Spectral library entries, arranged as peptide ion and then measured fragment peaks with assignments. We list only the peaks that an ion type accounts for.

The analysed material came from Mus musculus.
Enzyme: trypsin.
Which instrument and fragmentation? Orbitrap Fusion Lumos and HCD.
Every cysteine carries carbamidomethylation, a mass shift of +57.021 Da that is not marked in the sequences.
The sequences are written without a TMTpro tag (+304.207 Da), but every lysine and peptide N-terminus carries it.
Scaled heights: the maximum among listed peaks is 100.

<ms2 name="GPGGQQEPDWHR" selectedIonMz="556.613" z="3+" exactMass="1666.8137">
<MZ>101.071 110.071 158.092 159.091 175.119 186.087 212.104 213.087 295.152 305.214 312.178 340.162 355.672 362.236 399.165 411.189 475.217 498.258 498.299 516.310 545.337 573.332 613.285 673.395 692.327 693.312 701.391 710.337 821.369 829.448 839.382 950.415 958.495 967.437</MZ>
<RelativeIntensity>16 17 4 7 32 15 14 8 8 8 10 5 15 69 5 5 5 58 4 65 5 50 12 10 4 8 37 100 5 8 18 9 5 11</RelativeIntensity>
<assignment>"immonium Q" "immonium H" "y1-NH3" "immonium W" "y1" "internal GQ" "internal PGG" "internal PD" "y2-NH3" "whole tag" "y2" "internal PGGQ" "y5^2" "b1" "internal PDW" "y6-H2O^2" "y7-H2O^2" "y3" "b3-H2O" "b3" "a4" "b4" "y4" "a5" "y5-H2O" "y5-NH3" "b5" "y5" "y6-H2O" "b6" "y6" "y7-NH3" "b7" "y7"</assignment>
</ms2>
Estimated confidence: 0.99

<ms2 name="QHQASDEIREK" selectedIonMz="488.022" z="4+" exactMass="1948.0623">
<MZ>101.071 102.055 110.071 285.670 305.215 349.700 405.279 425.279 433.273 451.320 477.735 489.801 542.338 570.333 590.829 626.346 626.850</MZ>
<RelativeIntensity>14 17 100 14 96 22 21 17 80 74 25 14 36 25 15 27 28</RelativeIntensity>
<assignment>"immonium Q" "immonium E" "immonium H" "b2^2" "whole tag" "b3^2" "a1" "y4^2" "b1" "y1" "b6-NH3^2" "y5^2" "a2" "b2" "y7^2" "y8^2" "y8^2 13C"</assignment>
</ms2>
Estimated confidence: 0.99

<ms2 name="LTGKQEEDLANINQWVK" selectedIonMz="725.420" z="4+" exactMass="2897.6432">
<MZ>101.071 159.092 200.139 228.134 243.109 305.215 418.300 451.320 504.839 519.346 550.389 568.868 633.389 697.912 698.413 736.469 755.425 755.926 811.967 812.469 847.488 847.987 864.528 904.507 905.008 961.053 961.552 978.578 1018.072 1018.569</MZ>
<RelativeIntensity>6 29 5 5 9 14 14 100 15 4 87 17 15 11 11 30 73 83 21 30 31 39 4 42 75 7 20 7 6 13</RelativeIntensity>
<assignment>"immonium Q" "immonium W" "internal NI-CO" "internal NI" "internal NQ" "whole tag" "b1" "y1" "b4^2" "b2" "y2" "b5^2" "b6^2" "b7^2" "b7^2 13C" "y3" "b8^2" "b8^2 13C" "b9^2" "b9^2 13C" "b10^2" "b10^2 13C" "y4" "b11^2" "b11^2 13C" "b12^2" "y5-NH3" "y5" "b13^2" "b13^2 13C"</assignment>
</ms2>
Estimated confidence: 0.99

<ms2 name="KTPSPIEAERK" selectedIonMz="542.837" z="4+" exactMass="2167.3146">
<MZ>305.215 369.263 404.255 419.786 451.321 502.823 511.829 616.900 665.889 681.418 716.412 781.462 1330.762</MZ>
<RelativeIntensity>29 9 13 11 100 5 21 10 10 10 9 6 9</RelativeIntensity>
<assignment>"whole tag" "b1^2" "y4^2" "b2^2" "y1" "b4-H2O^2" "b4^2" "b6^2" "y9^2" "b7^2" "y10^2" "b9^2" "y9"</assignment>
</ms2>
Estimated confidence: 0.99